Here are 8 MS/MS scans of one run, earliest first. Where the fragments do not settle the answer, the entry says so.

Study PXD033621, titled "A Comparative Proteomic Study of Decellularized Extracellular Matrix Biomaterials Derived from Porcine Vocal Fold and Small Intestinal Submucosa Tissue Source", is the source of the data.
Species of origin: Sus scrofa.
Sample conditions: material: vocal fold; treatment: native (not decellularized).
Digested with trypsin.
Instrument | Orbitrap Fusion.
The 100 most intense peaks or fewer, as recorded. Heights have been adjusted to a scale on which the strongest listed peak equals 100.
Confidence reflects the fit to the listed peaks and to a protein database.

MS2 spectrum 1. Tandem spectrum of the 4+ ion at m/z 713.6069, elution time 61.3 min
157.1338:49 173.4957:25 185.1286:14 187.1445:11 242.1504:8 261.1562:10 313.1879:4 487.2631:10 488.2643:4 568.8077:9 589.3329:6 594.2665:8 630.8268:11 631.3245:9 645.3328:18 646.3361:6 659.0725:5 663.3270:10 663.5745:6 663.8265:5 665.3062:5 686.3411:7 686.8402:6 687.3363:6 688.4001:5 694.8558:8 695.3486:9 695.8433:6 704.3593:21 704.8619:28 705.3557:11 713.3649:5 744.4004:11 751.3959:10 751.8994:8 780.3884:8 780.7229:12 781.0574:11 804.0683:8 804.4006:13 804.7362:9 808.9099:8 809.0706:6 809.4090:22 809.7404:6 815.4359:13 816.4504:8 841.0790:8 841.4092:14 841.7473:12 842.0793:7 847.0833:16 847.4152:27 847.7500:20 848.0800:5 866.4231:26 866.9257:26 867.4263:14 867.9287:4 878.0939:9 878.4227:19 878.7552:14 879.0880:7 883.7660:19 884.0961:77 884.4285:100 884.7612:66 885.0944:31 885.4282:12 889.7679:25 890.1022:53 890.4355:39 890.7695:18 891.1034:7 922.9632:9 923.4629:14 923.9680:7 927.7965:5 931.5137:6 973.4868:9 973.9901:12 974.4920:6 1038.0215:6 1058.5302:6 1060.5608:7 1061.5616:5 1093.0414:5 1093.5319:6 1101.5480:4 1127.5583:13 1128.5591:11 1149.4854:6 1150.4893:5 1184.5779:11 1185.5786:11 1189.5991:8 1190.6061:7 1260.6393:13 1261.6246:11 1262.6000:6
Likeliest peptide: ALQEAHQQTLDDLQAEEDKVNTLNK
Match confidence: secure, 99%
Monoisotopic mass: 2850.3995 Da; Error: -0.4 ppm; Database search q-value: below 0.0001; Organism: Sus scrofa; Order taken from the database: D18-K19, N21-L23, N24-K25
Labelled peaks:
m/z 157.1338: a2
m/z 185.1286: b2
m/z 261.1562: y2
m/z 313.1879: b3
m/z 589.3329: y5
m/z 630.8268: y11++
m/z 631.3245: y11++ isotope
m/z 686.3411: y12-NH3++
m/z 686.8402: y12-NH3++ isotope
m/z 687.3363: y12-NH3++ 2nd isotope
m/z 688.4001: y6
m/z 694.8558: y12++
m/z 695.8433: y24++++
m/z 751.3959: y13++
m/z 751.8994: y13++ isotope
m/z 780.3884: y20+++
m/z 780.7229: y20+++ isotope
m/z 781.0574: y20+++ 2nd isotope
m/z 804.0683: y21+++
m/z 804.4006: y21+++ isotope
m/z 804.7362: y21+++ 2nd isotope
m/z 808.9099: y14++
m/z 847.0833: y22+++
m/z 847.4152: y22+++ isotope
m/z 847.7500: y22+++ 2nd isotope
m/z 848.0800: y22+++ 3rd isotope
m/z 866.4231: y15++
m/z 866.9257: y15++ isotope
m/z 867.4263: y15++ 2nd isotope
m/z 867.9287: y15++ 3rd isotope
m/z 889.7679: y23+++
m/z 890.1022: y23+++ isotope
m/z 890.4355: y23+++ 2nd isotope
m/z 890.7695: y23+++ 3rd isotope
m/z 922.9632: y16++
m/z 923.4629: y16++ isotope
m/z 923.9680: y16++ 2nd isotope
m/z 931.5137: y8
m/z 973.4868: y17++
m/z 973.9901: y17++ isotope
m/z 974.4920: y17++ 2nd isotope
m/z 1060.5608: y9
m/z 1061.5616: y9 isotope
m/z 1093.0414: y19-NH3++
m/z 1101.5480: y19++
m/z 1189.5991: y10
m/z 1190.6061: y10 isotope
m/z 1260.6393: y11

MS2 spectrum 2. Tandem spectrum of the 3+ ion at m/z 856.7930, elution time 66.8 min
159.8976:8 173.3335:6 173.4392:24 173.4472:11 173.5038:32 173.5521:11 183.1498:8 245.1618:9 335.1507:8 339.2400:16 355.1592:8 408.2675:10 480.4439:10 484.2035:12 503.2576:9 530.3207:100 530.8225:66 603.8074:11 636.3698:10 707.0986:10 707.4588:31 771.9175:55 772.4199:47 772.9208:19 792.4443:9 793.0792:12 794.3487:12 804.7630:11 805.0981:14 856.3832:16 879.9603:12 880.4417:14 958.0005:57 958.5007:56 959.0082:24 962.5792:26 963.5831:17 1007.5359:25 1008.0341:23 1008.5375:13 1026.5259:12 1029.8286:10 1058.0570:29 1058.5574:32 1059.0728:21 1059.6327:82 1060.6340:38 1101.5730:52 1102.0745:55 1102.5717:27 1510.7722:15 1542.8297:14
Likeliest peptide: VGPLSTVGVTDPQEEPPASPPLKPR
Match confidence: probable, 90%
Monoisotopic mass: 2567.3595 Da; Error: -0.9 ppm; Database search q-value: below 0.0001; Order taken from the database: V1-G2, P3-L4, G8-V9, T10-D11, P12-E15, P17-S19, P20-R25
Labelled peaks:
m/z 339.2400: internal PLK
m/z 355.1592: internal PQE
m/z 484.2035: internal PQEE
m/z 530.3207: y10++
m/z 530.8225: y10++ isotope
m/z 636.3698: b7-H2O
m/z 707.4588: y6
m/z 771.9175: y14++
m/z 772.4199: y14++ isotope
m/z 772.9208: y14++ 2nd isotope
m/z 804.7630: y23+++
m/z 805.0981: y23+++ isotope
m/z 879.9603: y16++
m/z 958.0005: y18++
m/z 958.5007: y18++ isotope
m/z 959.0082: y18++ 2nd isotope
m/z 962.5792: y9
m/z 963.5831: y9 isotope
m/z 1007.5359: y19++
m/z 1008.0341: y19++ isotope
m/z 1008.5375: y19++ 2nd isotope
m/z 1058.0570: y20++
m/z 1058.5574: y20++ isotope
m/z 1059.6327: y10
m/z 1060.6340: y10 isotope
m/z 1101.5730: y21++
m/z 1102.0745: y21++ isotope
m/z 1102.5717: y21++ 2nd isotope
m/z 1542.8297: y14

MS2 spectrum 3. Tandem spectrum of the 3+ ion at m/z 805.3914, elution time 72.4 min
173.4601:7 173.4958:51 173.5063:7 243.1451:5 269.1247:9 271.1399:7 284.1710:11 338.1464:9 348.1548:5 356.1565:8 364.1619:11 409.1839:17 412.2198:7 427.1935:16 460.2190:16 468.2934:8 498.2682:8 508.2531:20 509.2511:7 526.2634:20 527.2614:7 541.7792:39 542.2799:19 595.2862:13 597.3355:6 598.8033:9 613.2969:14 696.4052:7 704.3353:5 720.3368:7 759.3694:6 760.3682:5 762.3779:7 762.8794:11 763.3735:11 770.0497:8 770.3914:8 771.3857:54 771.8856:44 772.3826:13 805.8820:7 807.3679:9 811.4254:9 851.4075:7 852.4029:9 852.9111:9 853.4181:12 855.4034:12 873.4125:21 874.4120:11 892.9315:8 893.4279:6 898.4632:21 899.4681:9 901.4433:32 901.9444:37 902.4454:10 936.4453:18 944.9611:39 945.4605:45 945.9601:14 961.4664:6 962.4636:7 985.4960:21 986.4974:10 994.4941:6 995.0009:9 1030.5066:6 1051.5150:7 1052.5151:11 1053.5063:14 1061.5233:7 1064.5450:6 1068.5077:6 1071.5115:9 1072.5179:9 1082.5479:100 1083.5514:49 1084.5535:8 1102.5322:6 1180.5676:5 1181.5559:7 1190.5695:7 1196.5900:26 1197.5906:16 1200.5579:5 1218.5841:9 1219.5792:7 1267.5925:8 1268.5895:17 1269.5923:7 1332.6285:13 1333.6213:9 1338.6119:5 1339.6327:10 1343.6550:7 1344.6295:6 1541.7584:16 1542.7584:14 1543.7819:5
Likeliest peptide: GGPGSAVSPYPTFNPSSDVEALHK
Match confidence: secure, 99%
Monoisotopic mass: 2413.1550 Da; Error: -1.1 ppm; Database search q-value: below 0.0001; Order taken from the database: G1-G4, P9-Y10, P11-T12, A21-L22, H23-K24
Labelled peaks:
m/z 269.1247: b4
m/z 284.1710: y2
m/z 338.1464: b5-H2O
m/z 348.1548: internal SPY
m/z 356.1565: b5
m/z 409.1839: b6-H2O
m/z 412.2198: internal PGSAV
m/z 427.1935: b6
m/z 460.2190: internal PTFN
m/z 468.2934: y4
m/z 498.2682: a7
m/z 508.2531: b7-H2O
m/z 526.2634: b7
m/z 541.7792: y10++
m/z 542.2799: y10++ isotope
m/z 595.2862: b8-H2O
m/z 597.3355: y5
m/z 598.8033: y11++
m/z 613.2969: b8
m/z 696.4052: y6
m/z 720.3368: internal PYPTFN
m/z 762.3779: y14-H2O++
m/z 762.8794: y14-NH3++
m/z 771.3857: y14++
m/z 771.8856: y14++ isotope
m/z 772.3826: y14++ 2nd isotope
m/z 811.4254: y7
m/z 855.4034: b10-H2O
m/z 873.4125: b10
m/z 874.4120: b10 isotope
m/z 892.9315: y16-NH3++
m/z 893.4279: y16-NH3++ isotope
m/z 898.4632: y8
m/z 899.4681: y8 isotope
m/z 901.4433: y16++
m/z 901.9444: y16++ isotope
m/z 902.4454: y16++ 2nd isotope
m/z 936.4453: y17-NH3++
m/z 944.9611: y17++
m/z 945.4605: y17++ isotope
m/z 945.9601: y17++ 2nd isotope
m/z 985.4960: y9
m/z 986.4974: y9 isotope
m/z 994.4941: y18++
m/z 995.0009: y18++ isotope
m/z 1053.5063: b12-H2O
m/z 1064.5450: y10-H2O
m/z 1071.5115: b12
m/z 1072.5179: b12 isotope
m/z 1082.5479: y10
m/z 1083.5514: y10 isotope
m/z 1084.5535: y10 2nd isotope
m/z 1196.5900: y11
m/z 1197.5906: y11 isotope
m/z 1200.5579: b13-H2O
m/z 1218.5841: b13
m/z 1219.5792: b13 isotope
m/z 1332.6285: b14
m/z 1333.6213: b14 isotope
m/z 1343.6550: y12
m/z 1541.7584: y14
m/z 1542.7584: y14 isotope

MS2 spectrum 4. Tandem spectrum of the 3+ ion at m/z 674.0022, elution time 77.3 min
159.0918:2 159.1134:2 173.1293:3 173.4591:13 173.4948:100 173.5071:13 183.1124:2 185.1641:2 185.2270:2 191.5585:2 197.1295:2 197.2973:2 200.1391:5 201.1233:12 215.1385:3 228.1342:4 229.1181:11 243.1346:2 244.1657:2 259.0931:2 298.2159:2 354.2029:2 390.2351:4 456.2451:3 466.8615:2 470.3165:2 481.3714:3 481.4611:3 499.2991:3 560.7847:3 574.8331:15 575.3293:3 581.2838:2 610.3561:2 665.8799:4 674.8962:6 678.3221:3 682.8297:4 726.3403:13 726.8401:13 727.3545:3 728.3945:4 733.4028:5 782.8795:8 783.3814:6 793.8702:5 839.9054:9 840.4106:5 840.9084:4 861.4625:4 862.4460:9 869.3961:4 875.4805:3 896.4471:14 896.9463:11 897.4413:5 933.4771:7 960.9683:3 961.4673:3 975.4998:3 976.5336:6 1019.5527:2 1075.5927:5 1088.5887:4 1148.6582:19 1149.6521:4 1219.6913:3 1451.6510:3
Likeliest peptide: VELNISC(+58.01)DNLLDKDVGSK
Match confidence: secure, 99%
Monoisotopic mass: 2018.9830 Da; Error: +0.9 ppm; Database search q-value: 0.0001; Order taken from the database: C7-D8, N9-L10, L11-D14, V15-K18
Labelled peaks:
m/z 201.1233: a2
m/z 229.1181: b2
m/z 390.2351: y4
m/z 456.2451: b4
m/z 682.8297: y12++
m/z 726.3403: y13++
m/z 726.8401: y13++ isotope
m/z 782.8795: y14++
m/z 783.3814: y14++ isotope
m/z 839.9054: y15++
m/z 840.4106: y15++ isotope
m/z 840.9084: y15++ 2nd isotope
m/z 861.4625: y8
m/z 896.4471: y16++
m/z 896.9463: y16++ isotope
m/z 897.4413: y16++ 2nd isotope
m/z 960.9683: y17++
m/z 961.4673: y17++ isotope
m/z 1088.5887: y10
m/z 1451.6510: y13

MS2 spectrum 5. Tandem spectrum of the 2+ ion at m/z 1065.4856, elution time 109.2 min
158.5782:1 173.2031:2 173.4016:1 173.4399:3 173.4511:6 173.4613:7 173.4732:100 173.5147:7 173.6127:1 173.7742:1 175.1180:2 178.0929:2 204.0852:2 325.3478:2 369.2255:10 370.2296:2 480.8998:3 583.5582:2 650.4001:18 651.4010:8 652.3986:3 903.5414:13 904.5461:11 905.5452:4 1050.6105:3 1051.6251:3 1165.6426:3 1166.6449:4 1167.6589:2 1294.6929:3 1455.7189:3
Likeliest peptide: YFSYDC(+58.01)GADFPGVPLAPPR
Match confidence: probable, 90%
Monoisotopic mass: 2128.9564 Da; Error: +0.1 ppm; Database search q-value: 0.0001; Order taken from the database: Y1-A8, P11-V13, P14-A16
Labelled peaks:
m/z 175.1180: y1
m/z 369.2255: y3
m/z 370.2296: y3 isotope
m/z 650.4001: y6
m/z 651.4010: y6 isotope
m/z 652.3986: y6 2nd isotope
m/z 903.5414: y9
m/z 904.5461: y9 isotope
m/z 905.5452: y9 2nd isotope
m/z 1050.6105: y10
m/z 1165.6426: y11
m/z 1166.6449: y11 isotope

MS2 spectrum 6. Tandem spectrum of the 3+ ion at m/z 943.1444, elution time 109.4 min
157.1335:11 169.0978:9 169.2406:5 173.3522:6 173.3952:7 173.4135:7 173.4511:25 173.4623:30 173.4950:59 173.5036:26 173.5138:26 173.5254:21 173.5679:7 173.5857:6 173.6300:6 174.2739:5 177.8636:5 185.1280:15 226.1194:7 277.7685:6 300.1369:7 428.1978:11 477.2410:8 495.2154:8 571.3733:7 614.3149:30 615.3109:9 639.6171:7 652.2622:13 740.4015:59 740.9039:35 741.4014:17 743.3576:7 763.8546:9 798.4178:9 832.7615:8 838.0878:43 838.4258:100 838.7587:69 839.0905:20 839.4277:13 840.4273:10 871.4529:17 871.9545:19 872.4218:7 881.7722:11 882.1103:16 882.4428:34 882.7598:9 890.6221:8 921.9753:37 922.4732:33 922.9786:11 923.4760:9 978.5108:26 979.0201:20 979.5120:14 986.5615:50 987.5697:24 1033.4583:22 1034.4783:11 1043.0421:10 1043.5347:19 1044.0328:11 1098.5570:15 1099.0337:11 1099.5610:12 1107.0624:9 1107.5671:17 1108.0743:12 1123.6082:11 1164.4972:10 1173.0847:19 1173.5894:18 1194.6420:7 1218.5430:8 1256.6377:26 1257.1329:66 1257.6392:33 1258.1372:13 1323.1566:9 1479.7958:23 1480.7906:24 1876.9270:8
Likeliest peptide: ALMPAMQELTFDPSTAHPSLVLSASGR
Match confidence: probable, 90%
Monoisotopic mass: 2826.4044 Da; Error: +2.5 ppm; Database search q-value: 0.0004; Order taken from the database: A1-L2, P4-M6, F11-D12, P13-T15, P18-L22, S23-R27
Labelled peaks:
m/z 157.1335: a2
m/z 185.1280: b2
m/z 300.1369: internal MPA
m/z 428.1978: internal PAMQ
m/z 477.2410: y5
m/z 740.4015: y15++
m/z 740.9039: y15++ isotope
m/z 741.4014: y15++ 2nd isotope
m/z 743.3576: b7
m/z 838.0878: y24+++
m/z 838.4258: y24+++ isotope
m/z 838.7587: y24+++ 2nd isotope
m/z 839.0905: y24+++ 3rd isotope
m/z 871.4529: y17++
m/z 871.9545: y17++ isotope
m/z 881.7722: y25+++
m/z 882.1103: y25+++ isotope
m/z 882.4428: y25+++ 2nd isotope
m/z 921.9753: y18++
m/z 922.4732: y18++ isotope
m/z 922.9786: y18++ 2nd isotope
m/z 923.4760: y18++ 3rd isotope
m/z 978.5108: y19++
m/z 979.0201: y19++ isotope
m/z 986.5615: y10
m/z 987.5697: y10 isotope
m/z 1043.0421: y20++
m/z 1043.5347: y20++ isotope
m/z 1044.0328: y20++ 2nd isotope
m/z 1098.5570: y21-NH3++
m/z 1107.0624: y21++
m/z 1107.5671: y21++ isotope
m/z 1108.0743: y21++ 2nd isotope
m/z 1123.6082: y11
m/z 1194.6420: y12
m/z 1256.6377: y24++
m/z 1257.1329: y24++ isotope
m/z 1257.6392: y24++ 2nd isotope
m/z 1258.1372: y24++ 3rd isotope
m/z 1479.7958: y15
m/z 1480.7906: y15 isotope

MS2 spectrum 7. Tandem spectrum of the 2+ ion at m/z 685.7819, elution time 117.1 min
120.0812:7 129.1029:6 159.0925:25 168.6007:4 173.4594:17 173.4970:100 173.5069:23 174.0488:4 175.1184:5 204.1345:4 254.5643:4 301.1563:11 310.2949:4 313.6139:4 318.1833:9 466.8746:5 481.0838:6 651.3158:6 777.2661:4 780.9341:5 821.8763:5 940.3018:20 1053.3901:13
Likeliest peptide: YPGGDC(+58.01)SSDIWL
Match confidence: uncertain, 60%
Labelled peaks:
m/z 159.0925: Imm-W
m/z 318.1833: y2
m/z 940.3018: b9
m/z 1053.3901: b10

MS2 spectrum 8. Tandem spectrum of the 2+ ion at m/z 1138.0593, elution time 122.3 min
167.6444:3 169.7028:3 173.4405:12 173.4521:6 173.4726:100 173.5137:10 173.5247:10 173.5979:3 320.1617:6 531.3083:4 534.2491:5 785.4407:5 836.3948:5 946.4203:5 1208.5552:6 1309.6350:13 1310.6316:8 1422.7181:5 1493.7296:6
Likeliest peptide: TAFISDFAITADENTFVGDIK
Match confidence: probable, 90%
Monoisotopic mass: 2274.1056 Da; Error: -0.7 ppm; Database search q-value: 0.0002; Order taken from the database: T1-F3, I4-A8, T10-F16, V17-K21
Labelled peaks:
m/z 320.1617: b3
m/z 531.3083: y5
m/z 1309.6350: y12
m/z 1310.6316: y12 isotope
m/z 1422.7181: y13